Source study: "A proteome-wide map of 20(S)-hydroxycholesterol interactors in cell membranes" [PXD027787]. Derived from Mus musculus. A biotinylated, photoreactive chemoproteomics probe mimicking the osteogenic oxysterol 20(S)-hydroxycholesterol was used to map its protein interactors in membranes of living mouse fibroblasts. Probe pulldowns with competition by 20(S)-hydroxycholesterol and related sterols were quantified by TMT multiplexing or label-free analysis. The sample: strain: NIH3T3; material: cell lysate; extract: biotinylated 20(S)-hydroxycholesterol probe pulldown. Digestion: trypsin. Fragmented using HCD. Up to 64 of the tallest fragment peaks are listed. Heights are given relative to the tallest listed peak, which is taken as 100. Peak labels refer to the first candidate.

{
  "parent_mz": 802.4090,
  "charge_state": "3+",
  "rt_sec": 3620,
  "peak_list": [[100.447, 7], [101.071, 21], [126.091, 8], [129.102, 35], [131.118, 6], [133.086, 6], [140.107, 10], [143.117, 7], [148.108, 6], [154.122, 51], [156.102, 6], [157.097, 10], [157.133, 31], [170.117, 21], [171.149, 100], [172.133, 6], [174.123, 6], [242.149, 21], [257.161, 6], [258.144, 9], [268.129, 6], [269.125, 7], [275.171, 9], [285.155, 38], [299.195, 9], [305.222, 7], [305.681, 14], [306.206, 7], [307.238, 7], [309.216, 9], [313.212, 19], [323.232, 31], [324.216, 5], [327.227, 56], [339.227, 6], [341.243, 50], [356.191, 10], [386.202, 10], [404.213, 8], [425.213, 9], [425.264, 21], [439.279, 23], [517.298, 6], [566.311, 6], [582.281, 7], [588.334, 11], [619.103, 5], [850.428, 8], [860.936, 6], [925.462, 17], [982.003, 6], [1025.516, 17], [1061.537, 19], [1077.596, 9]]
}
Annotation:
275.17  y2
404.21  y3
517.30  y4
588.33  y5
850.43  y7
1077.60  y9
860.94  y15++
925.46  y16++
982.00  y17++
1025.52  y18++
157.10  b1
285.16  b2
356.19  b3
258.14  y2-NH3
386.20  y3-H2O
268.13  b2-NH3
425.21  b4-H2O
129.10  a1
257.16  a2
101.07  Q immonium
Hits:
1) [Carbamyl]-LQASIEASQELDKVFDAIEQK [fair]